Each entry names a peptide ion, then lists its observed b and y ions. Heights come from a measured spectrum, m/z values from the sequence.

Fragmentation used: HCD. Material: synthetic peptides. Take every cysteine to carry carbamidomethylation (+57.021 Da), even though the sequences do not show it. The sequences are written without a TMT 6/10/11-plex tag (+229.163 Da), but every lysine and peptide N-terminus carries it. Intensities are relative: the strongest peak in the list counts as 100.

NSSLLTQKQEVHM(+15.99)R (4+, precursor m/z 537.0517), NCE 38
<peak mz="175.119" i="11"/> = y1
<peak mz="230.110" i="8"/> = y3^2
<peak mz="279.644" i="3"/> = y4^2
<peak mz="322.154" i="3"/> = y2
<peak mz="344.213" i="8"/> = b1
<peak mz="431.245" i="17"/> = b2
<peak mz="459.213" i="10"/> = y3
<peak mz="467.921" i="2"/> = y9^3
<peak mz="518.277" i="81"/> = b3
<peak mz="558.282" i="8"/> = y4
<peak mz="586.824" i="12"/> = y7^2
<peak mz="631.361" i="100"/> = b4
<peak mz="650.853" i="11"/> = y8^2
<peak mz="665.908" i="7"/> = b8^2
<peak mz="687.324" i="5"/> = y5
<peak mz="701.377" i="21"/> = y9^2
<peak mz="729.938" i="3"/> = b9^2
<peak mz="744.445" i="21"/> = b5
<peak mz="757.919" i="6"/> = y10^2
<peak mz="794.459" i="3"/> = b10^2
<peak mz="815.383" i="4"/> = y6
<peak mz="845.493" i="4"/> = b6

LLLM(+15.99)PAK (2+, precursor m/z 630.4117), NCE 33
<peak mz="343.254" i="58"/> = b1
<peak mz="346.204" i="2"/> = y4^2
<peak mz="376.276" i="22"/> = y1
<peak mz="447.313" i="3"/> = y2
<peak mz="456.338" i="52"/> = b2
<peak mz="544.366" i="100"/> = y3
<peak mz="569.422" i="59"/> = b3
<peak mz="691.401" i="18"/> = y4
<peak mz="716.458" i="28"/> = b4
<peak mz="804.485" i="12"/> = y5
<peak mz="884.548" i="3"/> = b6
<peak mz="917.569" i="11"/> = y6

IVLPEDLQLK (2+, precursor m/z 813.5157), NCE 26
<peak mz="343.254" i="46"/> = b1
<peak mz="376.276" i="19"/> = y1
<peak mz="442.323" i="50"/> = b2
<peak mz="489.360" i="12"/> = y2
<peak mz="536.316" i="6"/> = y7^2
<peak mz="555.407" i="93"/> = b3
<peak mz="592.858" i="2"/> = y8^2
<peak mz="617.418" i="7"/> = y3
<peak mz="730.502" i="37"/> = y4
<peak mz="781.502" i="6"/> = b5
<peak mz="845.529" i="8"/> = y5
<peak mz="896.529" i="33"/> = b6
<peak mz="974.572" i="3"/> = y6
<peak mz="1009.613" i="5"/> = b7
<peak mz="1071.625" i="100"/> = y7
<peak mz="1137.672" i="8"/> = b8
<peak mz="1184.709" i="30"/> = y8
<peak mz="1250.756" i="8"/> = b9
<peak mz="1283.777" i="35"/> = y9

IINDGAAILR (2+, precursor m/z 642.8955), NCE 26
<peak mz="175.119" i="33"/> = y1
<peak mz="343.254" i="33"/> = b1
<peak mz="600.383" i="100"/> = y6
<peak mz="685.408" i="100"/> = b4
<peak mz="942.537" i="33"/> = y9

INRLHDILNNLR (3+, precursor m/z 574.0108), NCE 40
<peak mz="175.119" i="72"/> = y1
<peak mz="288.203" i="8"/> = y2
<peak mz="307.203" i="15"/> = b3^2
<peak mz="343.254" i="18"/> = b1
<peak mz="363.745" i="1"/> = b4^2
<peak mz="402.246" i="6"/> = y3
<peak mz="432.274" i="10"/> = b5^2
<peak mz="457.297" i="9"/> = b2
<peak mz="489.788" i="100"/> = b6^2
<peak mz="497.775" i="7"/> = y8^2
<peak mz="516.289" i="15"/> = y4
<peak mz="546.330" i="30"/> = b7^2
<peak mz="602.872" i="17"/> = b8^2
<peak mz="613.398" i="3"/> = b3
<peak mz="629.373" i="30"/> = y5
<peak mz="632.368" i="3"/> = y10^2
<peak mz="659.893" i="35"/> = b9^2
<peak mz="689.389" i="5"/> = y11^2
<peak mz="716.915" i="25"/> = b10^2
<peak mz="742.457" i="62"/> = y6
<peak mz="773.457" i="12"/> = b11^2
<peak mz="857.484" i="42"/> = y7
<peak mz="978.568" i="5"/> = b6
<peak mz="994.543" i="25"/> = y8
<peak mz="1091.652" i="2"/> = b7
<peak mz="1107.627" i="11"/> = y9

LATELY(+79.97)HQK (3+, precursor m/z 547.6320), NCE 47
<peak mz="321.200" i="16"/> = y3^2
<peak mz="343.254" i="43"/> = b1
<peak mz="376.276" i="70"/> = y1
<peak mz="414.291" i="46"/> = b2
<peak mz="442.715" i="3"/> = y4^2
<peak mz="504.334" i="65"/> = y2
<peak mz="515.339" i="44"/> = b3
<peak mz="641.393" i="15"/> = y3
<peak mz="644.382" i="100"/> = b4
<peak mz="757.466" i="26"/> = b5
<peak mz="884.423" i="2"/> = y4
<peak mz="1000.495" i="5"/> = b6

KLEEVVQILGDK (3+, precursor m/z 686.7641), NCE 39
<peak mz="294.218" i="5"/> = b1^2
<peak mz="350.760" i="4"/> = b2^2
<peak mz="376.276" i="43"/> = y1
<peak mz="415.281" i="28"/> = b3^2
<peak mz="479.802" i="100"/> = b4^2
<peak mz="491.303" i="8"/> = y2
<peak mz="529.337" i="63"/> = b5^2
<peak mz="548.324" i="47"/> = y3
<peak mz="578.871" i="41"/> = b6^2
<peak mz="642.900" i="41"/> = b7^2
<peak mz="661.408" i="39"/> = y4
<peak mz="699.442" i="3"/> = b8^2
<peak mz="700.512" i="3"/> = b2
<peak mz="774.492" i="15"/> = y5
<peak mz="829.555" i="6"/> = b3
<peak mz="902.551" i="7"/> = y6
<peak mz="958.597" i="18"/> = b4
<peak mz="1001.619" i="4"/> = y7
<peak mz="1057.666" i="12"/> = b5
<peak mz="1156.734" i="8"/> = b6
<peak mz="1284.793" i="5"/> = b7

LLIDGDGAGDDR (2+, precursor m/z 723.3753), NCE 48
<peak mz="175.119" i="89"/> = y1
<peak mz="290.146" i="100"/> = y2
<peak mz="343.254" i="72"/> = b1
<peak mz="405.173" i="3"/> = y3
<peak mz="456.338" i="43"/> = b2
<peak mz="569.422" i="9"/> = b3
<peak mz="590.253" i="47"/> = y6
<peak mz="684.449" i="11"/> = b4
<peak mz="741.471" i="3"/> = b5
<peak mz="762.301" i="17"/> = y8
<peak mz="856.498" i="5"/> = b6
<peak mz="913.519" i="5"/> = b7

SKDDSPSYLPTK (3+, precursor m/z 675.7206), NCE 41
<peak mz="287.692" i="9"/> = y3^2
<peak mz="317.202" i="3"/> = b1
<peak mz="337.734" i="2"/> = b2^2
<peak mz="376.276" i="37"/> = y1
<peak mz="395.247" i="26"/> = b3^2
<peak mz="452.761" i="100"/> = b4^2
<peak mz="477.323" i="31"/> = y2
<peak mz="496.277" i="19"/> = b5^2
<peak mz="544.803" i="9"/> = b6^2
<peak mz="574.376" i="96"/> = y3
<peak mz="588.319" i="48"/> = b7^2
<peak mz="669.851" i="14"/> = b8^2
<peak mz="674.460" i="2"/> = b2
<peak mz="687.460" i="13"/> = y4
<peak mz="726.393" i="3"/> = b9^2
<peak mz="789.487" i="5"/> = b3
<peak mz="850.524" i="3"/> = y5
<peak mz="904.514" i="16"/> = b4
<peak mz="937.556" i="2"/> = y6
<peak mz="991.546" i="6"/> = b5
<peak mz="1034.608" i="3"/> = y7
<peak mz="1121.640" i="2"/> = y8
<peak mz="1175.631" i="5"/> = b7
<peak mz="1338.694" i="3"/> = b8
<peak mz="1451.778" i="1"/> = b9